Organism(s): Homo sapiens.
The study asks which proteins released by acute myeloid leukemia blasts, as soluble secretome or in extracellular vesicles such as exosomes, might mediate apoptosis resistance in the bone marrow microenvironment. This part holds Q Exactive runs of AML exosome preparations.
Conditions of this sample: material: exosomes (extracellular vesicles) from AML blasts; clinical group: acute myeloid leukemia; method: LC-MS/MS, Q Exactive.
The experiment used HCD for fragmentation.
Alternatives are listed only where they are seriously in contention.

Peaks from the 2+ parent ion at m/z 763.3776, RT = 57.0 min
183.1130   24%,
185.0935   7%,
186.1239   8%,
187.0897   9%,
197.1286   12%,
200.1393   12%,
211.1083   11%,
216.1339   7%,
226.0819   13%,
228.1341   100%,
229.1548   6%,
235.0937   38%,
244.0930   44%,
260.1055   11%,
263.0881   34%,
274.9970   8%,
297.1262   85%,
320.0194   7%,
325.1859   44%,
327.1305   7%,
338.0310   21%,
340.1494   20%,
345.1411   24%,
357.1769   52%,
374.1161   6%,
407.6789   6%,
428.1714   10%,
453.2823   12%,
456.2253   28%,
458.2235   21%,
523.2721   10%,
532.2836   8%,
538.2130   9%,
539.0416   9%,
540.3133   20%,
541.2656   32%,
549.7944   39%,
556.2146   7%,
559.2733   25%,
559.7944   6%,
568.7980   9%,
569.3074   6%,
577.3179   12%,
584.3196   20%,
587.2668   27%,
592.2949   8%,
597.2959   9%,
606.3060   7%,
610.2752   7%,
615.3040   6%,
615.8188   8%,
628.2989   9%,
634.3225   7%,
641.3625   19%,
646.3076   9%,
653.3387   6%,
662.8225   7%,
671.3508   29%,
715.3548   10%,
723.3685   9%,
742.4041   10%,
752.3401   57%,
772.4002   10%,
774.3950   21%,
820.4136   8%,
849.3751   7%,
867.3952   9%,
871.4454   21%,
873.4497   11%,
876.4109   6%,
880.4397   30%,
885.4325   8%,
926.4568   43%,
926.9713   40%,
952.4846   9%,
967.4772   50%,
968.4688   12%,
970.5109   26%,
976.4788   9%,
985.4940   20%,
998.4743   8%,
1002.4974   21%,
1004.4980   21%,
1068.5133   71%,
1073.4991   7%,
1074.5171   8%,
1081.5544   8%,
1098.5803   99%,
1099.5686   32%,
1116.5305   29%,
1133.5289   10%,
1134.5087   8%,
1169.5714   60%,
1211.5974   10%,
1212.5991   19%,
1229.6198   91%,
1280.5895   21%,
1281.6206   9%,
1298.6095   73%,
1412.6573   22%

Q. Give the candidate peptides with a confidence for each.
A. {"INETTSKPVQMMF": "99%"}

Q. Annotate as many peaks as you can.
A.
297.13: y2
428.17: y3
752.34: y6
880.44: y7
967.48: y8
1068.51: y9
1169.57: y10
1298.61: y11
1412.66: y12
228.13: b2
357.18: b3
458.22: b4
559.27: b5
646.31: b6
774.40: b7
871.45: b8
970.51: b9
1098.58: b10
549.79: b10 2+
1229.62: b11
615.30: b11 2+
538.21: y4-H2O
1280.59: y11-H2O
211.11: b2-NH3
340.15: b3-NH3
541.27: b5-H2O
628.30: b6-H2O
1081.55: b10-NH3
1211.60: b11-H2O
1212.60: b11-NH3
606.31: b11-H2O 2+
200.14: a2
197.13: internal PV
216.13: internal SK
226.08: internal NE-H2O
235.09: internal MM-CO
244.09: internal NE
260.11: internal QM
263.09: internal MM
325.19: internal PVQ
327.13: internal NET-H2O
345.14: internal NET
453.28: internal KPVQ
456.23: internal PVQM
587.27: internal PVQMM